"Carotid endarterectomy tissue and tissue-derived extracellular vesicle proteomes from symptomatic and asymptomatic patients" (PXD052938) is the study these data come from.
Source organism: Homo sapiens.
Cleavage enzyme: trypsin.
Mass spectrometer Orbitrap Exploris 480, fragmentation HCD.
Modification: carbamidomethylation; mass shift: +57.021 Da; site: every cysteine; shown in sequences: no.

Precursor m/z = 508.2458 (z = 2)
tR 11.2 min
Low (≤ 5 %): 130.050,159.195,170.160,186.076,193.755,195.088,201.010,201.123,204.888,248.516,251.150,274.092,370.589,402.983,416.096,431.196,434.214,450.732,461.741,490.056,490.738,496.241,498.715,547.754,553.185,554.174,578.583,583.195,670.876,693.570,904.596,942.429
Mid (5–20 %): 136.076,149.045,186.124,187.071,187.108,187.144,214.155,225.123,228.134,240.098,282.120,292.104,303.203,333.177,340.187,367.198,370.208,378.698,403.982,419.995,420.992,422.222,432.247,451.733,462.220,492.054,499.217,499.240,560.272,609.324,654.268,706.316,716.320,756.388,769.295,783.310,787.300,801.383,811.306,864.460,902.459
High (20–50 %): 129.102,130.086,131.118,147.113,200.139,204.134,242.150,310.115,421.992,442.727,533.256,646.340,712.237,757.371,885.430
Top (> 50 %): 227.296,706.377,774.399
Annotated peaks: 147.113 = y1 +K | 367.198 = y3 +GY | 496.241 = y4 +E | 609.324 = y5 +L | 706.377 = y6 +P | 422.222 = y7^2 +H | 450.732 = y8^2 +G | 310.115 = b3 +DGH | 706.316 = b7 | 129.102 = y1-H2O | 130.086 = y1-NH3 | 292.104 = b3-H2O | 282.120 = a3 | 499.240 = p-H2O^2 | 340.187 = internal-PLE | 560.272 = internal-PLEGY | 136.076 = immonium Y
ID: DGHPLEGYK
Est. probability: 99%
Mods: none; Formula: C45H66N12O15; Calculated mass: 1014.4771 Da; Precursor error: -0.0 ppm; Explained intensity: 23%; Backbone bonds with an ion: 8 of 8; Protein: Collagen alpha-1(VI) chain (COL6A1, P12109); Cleavage: one end was not made by the enzyme; Stretches of unproven order: none